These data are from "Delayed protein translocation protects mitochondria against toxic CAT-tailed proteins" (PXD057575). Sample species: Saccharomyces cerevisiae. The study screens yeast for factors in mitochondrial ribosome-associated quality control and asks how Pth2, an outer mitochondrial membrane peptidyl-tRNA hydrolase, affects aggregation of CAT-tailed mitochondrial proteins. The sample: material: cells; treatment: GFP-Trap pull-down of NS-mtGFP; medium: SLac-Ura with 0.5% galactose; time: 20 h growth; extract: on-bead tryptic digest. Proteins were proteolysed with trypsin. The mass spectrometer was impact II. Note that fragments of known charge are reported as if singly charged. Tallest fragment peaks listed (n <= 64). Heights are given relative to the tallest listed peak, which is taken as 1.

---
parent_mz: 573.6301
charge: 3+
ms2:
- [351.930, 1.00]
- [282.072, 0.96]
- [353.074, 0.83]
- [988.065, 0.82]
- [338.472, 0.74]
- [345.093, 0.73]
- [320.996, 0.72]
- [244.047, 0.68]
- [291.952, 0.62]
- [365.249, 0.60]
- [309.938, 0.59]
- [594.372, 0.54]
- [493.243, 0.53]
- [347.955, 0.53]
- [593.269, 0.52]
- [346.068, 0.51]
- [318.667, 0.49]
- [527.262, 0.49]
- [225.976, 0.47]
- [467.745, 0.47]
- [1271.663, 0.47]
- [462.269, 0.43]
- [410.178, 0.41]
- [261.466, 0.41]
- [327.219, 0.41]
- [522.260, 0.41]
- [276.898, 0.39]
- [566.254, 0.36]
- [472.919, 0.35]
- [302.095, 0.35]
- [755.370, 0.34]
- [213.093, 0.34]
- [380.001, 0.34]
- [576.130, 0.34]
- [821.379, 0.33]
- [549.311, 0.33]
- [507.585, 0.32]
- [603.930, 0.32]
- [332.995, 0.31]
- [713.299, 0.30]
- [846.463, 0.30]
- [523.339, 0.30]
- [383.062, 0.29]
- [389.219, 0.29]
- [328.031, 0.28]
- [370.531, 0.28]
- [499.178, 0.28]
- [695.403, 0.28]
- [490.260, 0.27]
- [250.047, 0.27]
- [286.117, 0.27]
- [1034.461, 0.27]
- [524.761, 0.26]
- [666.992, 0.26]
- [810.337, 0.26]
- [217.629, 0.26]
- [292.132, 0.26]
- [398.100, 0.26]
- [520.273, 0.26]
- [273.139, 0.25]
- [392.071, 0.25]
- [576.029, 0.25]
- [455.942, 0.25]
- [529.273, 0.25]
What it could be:
  LGRPVANSNSSSSSSLR (0.90)
Modifications: none | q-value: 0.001 | From protein: Factor arrest protein 10 (FAR10, Q06001) | Organism: Saccharomyces cerevisiae | Order not fixed by the main ion series: L1-R3, P4-V5, N7-S11, S14-R17
Marked peaks:
ion	m/z
y6 2+	318.667
b3	327.219
b8-H2O 2+	389.219
y4	462.269
b10-NH3 2+	490.260
b5	523.339
b6	594.372